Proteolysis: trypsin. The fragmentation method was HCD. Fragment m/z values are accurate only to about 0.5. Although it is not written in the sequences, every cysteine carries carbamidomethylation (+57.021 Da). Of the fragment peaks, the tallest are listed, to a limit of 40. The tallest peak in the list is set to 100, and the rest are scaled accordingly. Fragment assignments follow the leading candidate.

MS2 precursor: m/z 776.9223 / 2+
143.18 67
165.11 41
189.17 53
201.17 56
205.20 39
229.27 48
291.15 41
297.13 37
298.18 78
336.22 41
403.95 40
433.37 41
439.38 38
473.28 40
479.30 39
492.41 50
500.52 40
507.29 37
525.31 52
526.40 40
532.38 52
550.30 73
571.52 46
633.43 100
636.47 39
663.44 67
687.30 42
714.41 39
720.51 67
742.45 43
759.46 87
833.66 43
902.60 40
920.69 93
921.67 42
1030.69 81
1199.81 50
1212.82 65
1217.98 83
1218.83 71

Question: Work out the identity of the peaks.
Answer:
* 189.17 = y2
* 336.22 = y3
* 633.43 = y6
* 720.51 = y7
* 229.27 = b2
* 479.30 = b4
* 550.30 = b5
* 663.44 = b6
* 920.69 = b9
* 532.38 = b5-H2O
* 201.17 = a2
* 833.66 = y8 or b8
* 921.67 = b9 13C

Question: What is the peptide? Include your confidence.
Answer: EVIHALGLSPAEFGL, probability 99%

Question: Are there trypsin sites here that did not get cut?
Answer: Missed sites: 0.

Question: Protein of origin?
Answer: Tellurium resistance protein TerB (TerB) putative (DR_2220, Q9RSA6), residues 136 to 150.